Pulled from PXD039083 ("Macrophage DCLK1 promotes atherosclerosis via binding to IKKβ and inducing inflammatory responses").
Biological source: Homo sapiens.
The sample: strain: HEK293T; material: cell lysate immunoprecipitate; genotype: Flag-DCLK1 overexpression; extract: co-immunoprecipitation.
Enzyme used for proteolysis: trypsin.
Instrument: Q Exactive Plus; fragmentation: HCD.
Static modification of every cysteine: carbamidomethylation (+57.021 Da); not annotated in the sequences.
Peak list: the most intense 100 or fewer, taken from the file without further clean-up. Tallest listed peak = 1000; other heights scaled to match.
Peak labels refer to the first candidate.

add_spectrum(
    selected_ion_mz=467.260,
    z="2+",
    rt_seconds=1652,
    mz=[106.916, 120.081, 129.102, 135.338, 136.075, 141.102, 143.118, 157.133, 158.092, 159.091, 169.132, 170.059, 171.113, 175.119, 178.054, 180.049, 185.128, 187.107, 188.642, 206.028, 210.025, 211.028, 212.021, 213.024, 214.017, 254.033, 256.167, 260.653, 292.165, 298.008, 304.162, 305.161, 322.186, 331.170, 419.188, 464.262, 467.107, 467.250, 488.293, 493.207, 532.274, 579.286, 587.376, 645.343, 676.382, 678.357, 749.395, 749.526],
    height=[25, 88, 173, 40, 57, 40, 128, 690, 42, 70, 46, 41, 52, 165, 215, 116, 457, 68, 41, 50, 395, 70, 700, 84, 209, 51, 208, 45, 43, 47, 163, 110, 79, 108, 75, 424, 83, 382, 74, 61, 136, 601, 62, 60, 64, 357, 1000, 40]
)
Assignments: 175.119 = y1, 322.186 = y2, 464.262 = y4, 579.286 = y5, 678.357 = y6, 749.395 = y7, 185.128 = b2, 256.167 = b3, 158.092 = y1-17, 305.161 = y2-17, 331.170 = y6-17(2+), 157.133 = a2, 143.118 = int. AV-28, 171.113 = int. AV, 120.081 = immonium F
Shortlist:
#1 ALAVDAAFR (99%)
Chemical formula: C42H68N12O12; Theoretical neutral mass: 932.5080 Da; Share of listed intensity explained: 54%; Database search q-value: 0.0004; Source protein: SAC3 domain-containing protein 1 (SAC3D1, A6NKF1); Residues: 262-270; Protein's organism: Homo sapiens; Measured neutral mass: 932.505 Da